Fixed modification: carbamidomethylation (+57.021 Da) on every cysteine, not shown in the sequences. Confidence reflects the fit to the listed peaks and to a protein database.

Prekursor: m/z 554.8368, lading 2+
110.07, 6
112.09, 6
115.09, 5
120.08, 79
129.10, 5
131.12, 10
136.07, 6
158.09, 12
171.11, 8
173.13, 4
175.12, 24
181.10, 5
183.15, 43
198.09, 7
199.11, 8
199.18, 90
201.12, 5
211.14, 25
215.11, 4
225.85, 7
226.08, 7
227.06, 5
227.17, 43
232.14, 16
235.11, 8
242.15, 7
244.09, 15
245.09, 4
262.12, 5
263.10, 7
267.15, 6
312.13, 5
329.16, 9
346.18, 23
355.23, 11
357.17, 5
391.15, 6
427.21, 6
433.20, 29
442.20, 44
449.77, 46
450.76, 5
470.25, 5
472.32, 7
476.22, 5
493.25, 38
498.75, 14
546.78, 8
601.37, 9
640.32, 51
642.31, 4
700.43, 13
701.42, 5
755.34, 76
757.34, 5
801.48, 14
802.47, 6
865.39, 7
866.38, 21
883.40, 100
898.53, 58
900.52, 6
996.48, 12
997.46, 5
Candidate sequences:
* PLPTVEIAIR [99%]
Modifications: none
Molecular formula: C51H89N13O14
Theoretical neutral mass: 1107.6652 Da
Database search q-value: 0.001
Order not shown by the fragments: P1-L2, I7-I9
Fragment ions: {"imm(R-NH3)": 112.09, "y1-NH3": 158.09, "y1": 175.12, "a2": 183.15, "b2": 211.14, "internal PTVE": 427.21, "y8++": 449.77, "y4": 472.32, "y5": 601.37, "y6": 700.43, "y7": 801.48, "y8": 898.53}

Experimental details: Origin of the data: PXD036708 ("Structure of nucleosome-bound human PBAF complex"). The sample was sourced from Homo sapiens. Sample details: strain: Expi293F; material: purified recombinant PBAF complex bound to acetylated nucleosome; treatment: DSS cross-linking with ADP-BeF3. enzyme=trypsin. These are HCD spectra acquired on Q Exactive.